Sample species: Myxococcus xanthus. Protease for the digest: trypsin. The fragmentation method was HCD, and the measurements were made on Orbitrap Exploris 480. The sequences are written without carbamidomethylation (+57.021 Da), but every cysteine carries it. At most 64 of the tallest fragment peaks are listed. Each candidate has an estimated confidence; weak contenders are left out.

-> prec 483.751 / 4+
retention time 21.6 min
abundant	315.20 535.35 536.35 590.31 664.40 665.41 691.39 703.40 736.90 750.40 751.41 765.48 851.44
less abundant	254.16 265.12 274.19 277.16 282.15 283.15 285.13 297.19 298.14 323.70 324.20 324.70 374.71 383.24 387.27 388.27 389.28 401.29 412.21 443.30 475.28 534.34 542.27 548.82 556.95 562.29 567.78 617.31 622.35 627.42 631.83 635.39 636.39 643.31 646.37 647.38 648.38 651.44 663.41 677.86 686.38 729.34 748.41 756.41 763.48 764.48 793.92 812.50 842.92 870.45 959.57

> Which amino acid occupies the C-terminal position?
K = lysine.

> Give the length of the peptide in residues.
Residues: 17.

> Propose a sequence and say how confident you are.
VMDNTQFHFGQALKPAK (confidence 99%)

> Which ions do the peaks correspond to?
297.19 y3-H2O+, 315.20 y3+, 443.30 y4+, 548.82 y10++, 622.35 y11++, 627.42 y6+, 677.86 y12-NH3++, 686.38 y12++, 736.90 y13++, 793.92 y14++, 812.50 y8+, 842.92 y15-NH3++, 851.44 y15++, 959.57 y9+

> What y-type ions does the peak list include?
y3, y4, y6, y8, y9, y10, y11, y12, y13, y14 and y15.

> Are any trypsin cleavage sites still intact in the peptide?
No site was missed.

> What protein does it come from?
Oxidase (BHS09_08370, A0AAE6FXL3), residues 379 to 395 (not unique: other genes encoding it, 1).

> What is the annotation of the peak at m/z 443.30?
Ion y4+ is the peak at m/z 443.30: the last 4 residues (KPAK), charge 1+.